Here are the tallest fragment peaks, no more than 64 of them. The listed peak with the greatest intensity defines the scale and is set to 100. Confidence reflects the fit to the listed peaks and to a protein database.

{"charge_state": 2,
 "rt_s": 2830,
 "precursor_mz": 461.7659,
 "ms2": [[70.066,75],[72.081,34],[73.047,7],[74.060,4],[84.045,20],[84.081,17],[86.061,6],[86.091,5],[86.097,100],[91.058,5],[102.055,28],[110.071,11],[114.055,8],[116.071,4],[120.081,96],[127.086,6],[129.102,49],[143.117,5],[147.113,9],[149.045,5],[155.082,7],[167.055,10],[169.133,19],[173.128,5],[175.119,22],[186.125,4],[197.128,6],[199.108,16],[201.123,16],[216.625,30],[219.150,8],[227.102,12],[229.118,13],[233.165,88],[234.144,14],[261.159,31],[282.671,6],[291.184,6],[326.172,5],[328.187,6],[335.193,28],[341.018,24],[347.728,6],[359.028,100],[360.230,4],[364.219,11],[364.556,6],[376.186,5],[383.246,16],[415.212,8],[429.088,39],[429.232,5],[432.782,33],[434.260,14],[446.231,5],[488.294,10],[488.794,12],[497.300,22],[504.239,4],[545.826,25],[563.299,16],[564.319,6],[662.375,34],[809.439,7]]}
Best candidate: LFVEVTSK [confident, 99%]
Mods: none
Elemental formula: C43H71N9O13
Theoretical neutral mass: 921.5171 Da
Precursor mass error: +0.1 ppm
Explained intensity: 48%
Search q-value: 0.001
Protein match: La-related protein 4 (Larp4, Q8BWW4)
Location: 3-10
Observed mass: 921.517 Da
Cleavage: one end was not made by the enzyme
Order not shown by the fragments: none
Fragment ions:
y1 +K: 147.11
y2 +S: 234.14
y3 +T: 335.19
y4 +V: 434.26
y5 +E: 563.30
y6 +V: 662.38
y7 +F: 809.44
b2 +LF: 261.16
b3 +V: 360.23
y1-H2O: 129.10
a2: 233.17
internal VEV: 328.19
internal FVE: 376.19
internal VEVT: 429.23
immonium V: 72.08
immonium T: 74.06
immonium E-H2O: 84.05
immonium K-NH3: 84.08
immonium L/I: 86.10
immonium E: 102.06
immonium F: 120.08

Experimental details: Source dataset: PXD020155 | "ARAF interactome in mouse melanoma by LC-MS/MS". Organism of origin: Mus musculus. Sample details: strain: NRAS-mutated mouse melanoma cells; material: cultured melanoma cells; medium: HAM F-12 with 10% fetal bovine serum; extract: anti-ARAF immunoprecipitation, on-bead tryptic digest. Peptides were generated by digestion with trypsin. For these measurements the instrument was Q Exactive HF-X and fragmentation was done by HCD.